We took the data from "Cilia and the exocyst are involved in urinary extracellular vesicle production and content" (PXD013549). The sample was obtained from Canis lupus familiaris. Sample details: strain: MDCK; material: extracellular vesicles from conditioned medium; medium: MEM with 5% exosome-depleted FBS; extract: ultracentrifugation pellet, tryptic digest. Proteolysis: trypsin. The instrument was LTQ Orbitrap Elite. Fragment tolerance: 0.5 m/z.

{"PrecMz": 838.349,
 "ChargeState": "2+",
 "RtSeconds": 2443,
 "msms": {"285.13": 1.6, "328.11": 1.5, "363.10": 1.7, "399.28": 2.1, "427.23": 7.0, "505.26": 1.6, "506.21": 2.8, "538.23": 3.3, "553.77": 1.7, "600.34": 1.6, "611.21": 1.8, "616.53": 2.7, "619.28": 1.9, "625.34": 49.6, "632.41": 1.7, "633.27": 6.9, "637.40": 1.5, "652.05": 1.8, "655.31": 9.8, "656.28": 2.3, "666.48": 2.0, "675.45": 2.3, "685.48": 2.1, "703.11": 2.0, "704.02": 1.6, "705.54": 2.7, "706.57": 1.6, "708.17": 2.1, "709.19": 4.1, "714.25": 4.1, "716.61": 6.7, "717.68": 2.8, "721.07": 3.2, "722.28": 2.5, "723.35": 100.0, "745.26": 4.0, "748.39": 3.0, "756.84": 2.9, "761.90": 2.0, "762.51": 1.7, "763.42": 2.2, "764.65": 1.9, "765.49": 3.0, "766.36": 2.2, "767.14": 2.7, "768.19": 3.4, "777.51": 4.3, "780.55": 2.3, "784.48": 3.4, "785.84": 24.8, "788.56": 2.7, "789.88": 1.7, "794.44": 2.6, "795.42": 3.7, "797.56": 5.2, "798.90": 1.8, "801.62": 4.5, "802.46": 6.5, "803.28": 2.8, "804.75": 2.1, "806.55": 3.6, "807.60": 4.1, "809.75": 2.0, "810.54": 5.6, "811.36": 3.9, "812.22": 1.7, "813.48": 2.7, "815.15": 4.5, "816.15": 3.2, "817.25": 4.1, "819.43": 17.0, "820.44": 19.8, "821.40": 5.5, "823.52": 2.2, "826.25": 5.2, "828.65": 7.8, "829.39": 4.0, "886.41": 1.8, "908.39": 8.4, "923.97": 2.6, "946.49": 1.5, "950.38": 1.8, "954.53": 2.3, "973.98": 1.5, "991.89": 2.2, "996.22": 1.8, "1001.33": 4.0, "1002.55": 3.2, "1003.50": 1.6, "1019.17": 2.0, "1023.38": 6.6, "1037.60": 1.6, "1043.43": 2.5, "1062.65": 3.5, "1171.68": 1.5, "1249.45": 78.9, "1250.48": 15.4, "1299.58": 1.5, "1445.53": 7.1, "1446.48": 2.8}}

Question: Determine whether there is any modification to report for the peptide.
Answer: Affirmative: carbamidomethylation on C8.

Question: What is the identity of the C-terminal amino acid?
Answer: Arginine, R.

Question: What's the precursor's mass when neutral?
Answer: 1674.683 Da = 2 × (m/z − 1.00728).

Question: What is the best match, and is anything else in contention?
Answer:
1. TEPVPEDC(+57.02)DGAGSEGR (99%)

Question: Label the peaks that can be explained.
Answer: y5 at 505.26 | y7 at 633.27 | y8 at 748.39 | y9 at 908.39 | y10 at 1023.38 | y12 at 1249.45 | y14 at 1445.53 | y14²⁺ at 723.35 | b4 at 427.23 | b9 at 1043.43 | b5-H2O at 506.21 | a4 at 399.28 | y12²⁺ or a6 at 625.34 | prec-H2O²⁺ at 829.39 | y12 isotope at 1250.48 | y14 isotope at 1446.48

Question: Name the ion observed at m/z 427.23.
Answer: m/z 427.23 is due to b4, that is, the first 4 residues (TEPV), charge 1+.

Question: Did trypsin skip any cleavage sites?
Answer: None were missed.

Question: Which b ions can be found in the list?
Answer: b4 and b9.

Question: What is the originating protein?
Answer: A kinase-anchoring proteins AKAP-5 and AKAP-12 calmodulin (CaM)-binding domain-containing protein (A0A8C0MW20), residues 1648 to 1663; number of other genes with the same peptide: 4.